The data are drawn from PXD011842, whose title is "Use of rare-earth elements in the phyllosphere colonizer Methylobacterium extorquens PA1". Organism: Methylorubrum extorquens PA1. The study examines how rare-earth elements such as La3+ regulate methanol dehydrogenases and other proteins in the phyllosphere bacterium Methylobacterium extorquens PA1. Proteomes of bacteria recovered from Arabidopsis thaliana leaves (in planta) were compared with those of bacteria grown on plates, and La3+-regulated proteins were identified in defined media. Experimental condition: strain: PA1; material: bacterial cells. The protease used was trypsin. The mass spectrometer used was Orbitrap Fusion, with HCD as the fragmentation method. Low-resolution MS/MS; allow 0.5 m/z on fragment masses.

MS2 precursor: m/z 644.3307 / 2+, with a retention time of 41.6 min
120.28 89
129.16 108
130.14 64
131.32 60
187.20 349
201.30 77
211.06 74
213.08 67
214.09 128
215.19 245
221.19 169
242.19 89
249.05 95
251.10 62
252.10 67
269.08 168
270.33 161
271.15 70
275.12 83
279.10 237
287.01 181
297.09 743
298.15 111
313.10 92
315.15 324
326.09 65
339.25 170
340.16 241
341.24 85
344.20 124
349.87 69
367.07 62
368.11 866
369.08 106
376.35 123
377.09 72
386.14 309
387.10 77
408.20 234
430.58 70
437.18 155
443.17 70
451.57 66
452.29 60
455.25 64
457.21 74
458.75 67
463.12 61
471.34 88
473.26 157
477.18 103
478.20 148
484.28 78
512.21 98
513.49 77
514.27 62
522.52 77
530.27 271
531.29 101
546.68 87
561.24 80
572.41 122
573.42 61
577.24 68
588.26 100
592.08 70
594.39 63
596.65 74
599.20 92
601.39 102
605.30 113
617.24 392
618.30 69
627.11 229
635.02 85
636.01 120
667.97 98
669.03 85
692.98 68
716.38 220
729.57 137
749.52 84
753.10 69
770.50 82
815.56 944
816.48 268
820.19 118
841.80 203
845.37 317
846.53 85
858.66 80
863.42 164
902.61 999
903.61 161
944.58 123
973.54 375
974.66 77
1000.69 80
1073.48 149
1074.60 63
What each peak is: 376.35 is y4+, 473.26 is y5+, 530.27 is y6+, 617.24 is y7+, 716.38 is y8+, 845.37 is y9+, 944.58 is y10+, 1073.48 is y11+, 215.19 is b2+, 344.20 is b3+, 443.17 is b4+, 572.41 is b5+, 815.56 is b8+, 214.09 is y2-H2O+, 455.25 is y5-H2O+, 326.09 is b3-H2O+, 187.20 is a2+, 531.29 is y6+ M+1, 573.42 is b5+ M+1, 618.30 is y7+ M+1, 816.48 is b8+ M+1, 846.53 is y9+ M+1, 1074.60 is y11+ M+1
Peptide: TLEVEVSGPGSGR
Match confidence: 0.99
Next best: none close
Modifications: none | Molecular formula: C53H90N16O21 | Error: +0.2 ppm | Bond coverage: 8 of 12 | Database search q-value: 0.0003 | Protein: Small ribosomal subunit protein uS11 (rpsK, A9W4R7) | Protein positions: 81-93